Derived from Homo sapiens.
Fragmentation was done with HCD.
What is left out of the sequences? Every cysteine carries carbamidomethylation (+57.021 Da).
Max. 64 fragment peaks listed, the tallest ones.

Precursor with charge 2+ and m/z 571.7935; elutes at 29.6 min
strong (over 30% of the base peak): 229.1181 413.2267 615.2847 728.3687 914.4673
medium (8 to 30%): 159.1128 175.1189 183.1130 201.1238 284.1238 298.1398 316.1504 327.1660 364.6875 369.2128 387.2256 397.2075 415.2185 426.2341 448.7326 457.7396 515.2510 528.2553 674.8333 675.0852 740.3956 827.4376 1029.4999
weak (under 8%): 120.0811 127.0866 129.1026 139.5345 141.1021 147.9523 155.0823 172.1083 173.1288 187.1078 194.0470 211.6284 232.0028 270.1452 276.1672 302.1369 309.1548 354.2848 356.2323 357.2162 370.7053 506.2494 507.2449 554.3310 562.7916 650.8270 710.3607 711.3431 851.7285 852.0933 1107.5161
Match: LDSVLSDHTR
Chance of being right: 99%
Chemical formula: C47H79N15O18
Theoretical neutral mass: 1141.5728 Da
From protein: WASH complex subunit 4 (WASHC4, Q2M389)
Residues: 973-982
Species: Homo sapiens
Observed mass: 1141.572 Da
Stretches of unproven order: none
Explained peaks:
y1: 175.1189
y2: 276.1672
y3: 413.2267
y4: 528.2553
y5: 615.2847
y6: 728.3687
y6^2: 364.6875
y7: 827.4376
y8: 914.4673
y8^2: 457.7396
y9: 1029.4999
y9^2: 515.2510
b2: 229.1181
b3: 316.1504
b4: 415.2185
y6-H2O: 710.3607
y6-NH3: 711.3431
y8-H2O^2: 448.7326
y9-H2O^2: 506.2494
b3-H2O: 298.1398
b4-H2O: 397.2075
a2: 201.1238
a4: 387.2256
p-H2O^2: 562.7916
int SV-CO: 159.1128
int SV: 187.1078
int DSV-H2O: 284.1238
int DSV: 302.1369